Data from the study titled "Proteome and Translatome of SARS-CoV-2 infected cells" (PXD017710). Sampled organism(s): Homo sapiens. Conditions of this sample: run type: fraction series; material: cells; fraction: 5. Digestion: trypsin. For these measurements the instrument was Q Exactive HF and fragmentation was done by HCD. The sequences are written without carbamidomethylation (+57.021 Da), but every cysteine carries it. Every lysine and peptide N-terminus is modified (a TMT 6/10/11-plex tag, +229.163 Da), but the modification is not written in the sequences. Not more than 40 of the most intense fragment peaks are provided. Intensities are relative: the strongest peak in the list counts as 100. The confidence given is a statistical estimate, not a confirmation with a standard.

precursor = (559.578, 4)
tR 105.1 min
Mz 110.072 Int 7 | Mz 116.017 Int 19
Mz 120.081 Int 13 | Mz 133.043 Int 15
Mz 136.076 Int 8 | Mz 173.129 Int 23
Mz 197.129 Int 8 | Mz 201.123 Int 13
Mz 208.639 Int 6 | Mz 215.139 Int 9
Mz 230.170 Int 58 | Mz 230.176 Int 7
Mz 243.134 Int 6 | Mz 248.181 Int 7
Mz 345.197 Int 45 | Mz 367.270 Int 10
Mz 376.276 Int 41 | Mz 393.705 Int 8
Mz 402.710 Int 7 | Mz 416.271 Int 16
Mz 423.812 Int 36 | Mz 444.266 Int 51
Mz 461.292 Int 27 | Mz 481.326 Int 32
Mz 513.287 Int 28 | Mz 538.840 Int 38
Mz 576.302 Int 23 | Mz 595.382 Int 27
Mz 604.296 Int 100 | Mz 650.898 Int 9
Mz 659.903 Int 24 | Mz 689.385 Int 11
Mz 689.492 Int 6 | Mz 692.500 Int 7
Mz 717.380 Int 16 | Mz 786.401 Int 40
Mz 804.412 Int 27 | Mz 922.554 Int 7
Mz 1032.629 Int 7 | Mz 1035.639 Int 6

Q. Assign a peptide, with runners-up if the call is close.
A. DVCISLEIDDLKK
Match probability: 99%

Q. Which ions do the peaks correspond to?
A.
604.296 b3
230.170 cleaved tag
444.266 b2
345.197 b1
376.276 y1
786.401 b5-18
538.840 y5^2
423.812 y3^2
481.326 y4^2
804.412 b5
595.382 y6^2
659.903 y7^2
576.302 a3
173.129 int. IS-28
717.380 b4
416.271 a2
133.043 imm C(cam)
201.123 int. IS
689.385 a4
367.270 y2^2
215.139 int. LE-28
650.898 y7-18^2
243.134 int. LE

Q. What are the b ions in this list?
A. b1, b2, b3, b4 and b5.

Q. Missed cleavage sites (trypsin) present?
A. Cleavage did not occur after K12; the total is 1.